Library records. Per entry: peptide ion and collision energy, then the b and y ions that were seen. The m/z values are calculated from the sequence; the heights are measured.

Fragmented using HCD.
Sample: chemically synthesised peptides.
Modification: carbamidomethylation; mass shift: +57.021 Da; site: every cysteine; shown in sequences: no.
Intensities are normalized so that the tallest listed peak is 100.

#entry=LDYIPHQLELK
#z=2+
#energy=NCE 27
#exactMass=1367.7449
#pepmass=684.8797
"m/z","Relative intensity (%)","ion"
"147.113","3","y1"
"229.118","8","b2"
"260.197","7","y2"
"384.224","2","y6²⁺"
"389.239","1","y3"
"392.182","51","b3"
"432.751","20","y7²⁺"
"489.293","4","y8²⁺"
"502.324","2","y4"
"505.266","5","b4"
"570.824","7","y9²⁺"
"628.338","5","y10²⁺"
"630.382","3","y5"
"739.377","1","b6"
"767.441","4","y6"
"864.494","100","y7"
"867.436","1","b7"
"977.578","5","y8"
"980.520","1","b8"
"1109.563","5","b9"
"1140.641","4","y9"
"1222.647","2","b10"
"1255.668","2","y10"
//

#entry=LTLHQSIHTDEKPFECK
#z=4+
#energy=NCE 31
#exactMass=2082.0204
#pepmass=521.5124
"m/z","Relative intensity (%)","ion"
"147.113","30","y1"
"215.139","41","b2"
"307.143","27","y2"
"340.657","40","y5²⁺"
"404.705","6","y6²⁺"
"430.864","12","y10³⁺"
"436.186","12","y3"
"465.761","9","b8²⁺"
"469.226","21","y7²⁺"
"500.932","11","b13³⁺"
"573.799","28","b10²⁺"
"577.263","31","y9²⁺"
"583.254","12","y4"
"585.942","100","y14³⁺"
"623.637","69","y15³⁺"
"638.320","22","b11²⁺"
"646.312","18","b16³⁺"
"657.319","40","y16³⁺"
"702.367","11","b12²⁺"
"809.880","20","y13²⁺"
//

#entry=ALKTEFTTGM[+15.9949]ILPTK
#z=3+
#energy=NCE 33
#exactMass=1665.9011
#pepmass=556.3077
"m/z","Relative intensity (%)","ion"
"147.113","17","y1"
"185.128","16","b2"
"248.160","13","y2"
"313.223","2","b3"
"345.213","100","y3"
"359.712","4","y6²⁺"
"388.223","3","y7²⁺"
"396.219","2","b7²⁺"
"414.271","5","b4"
"438.747","4","y8²⁺"
"446.742","1","b8²⁺"
"458.297","28","y4"
"475.253","1","b9²⁺"
"543.314","13","b5"
"548.771","2","b10²⁺"
"571.381","24","y5"
"690.382","20","b6"
"710.381","3","b13²⁺"
"718.417","11","y6"
"741.897","4","y13²⁺"
"775.438","30","y7"
"791.430","7","b7"
"876.486","16","y8"
"892.477","1","b8"
"949.499","5","b9"
"977.534","2","y9"
"1096.534","5","b10"
"1124.602","1","y10"
"1209.618","2","b11"
//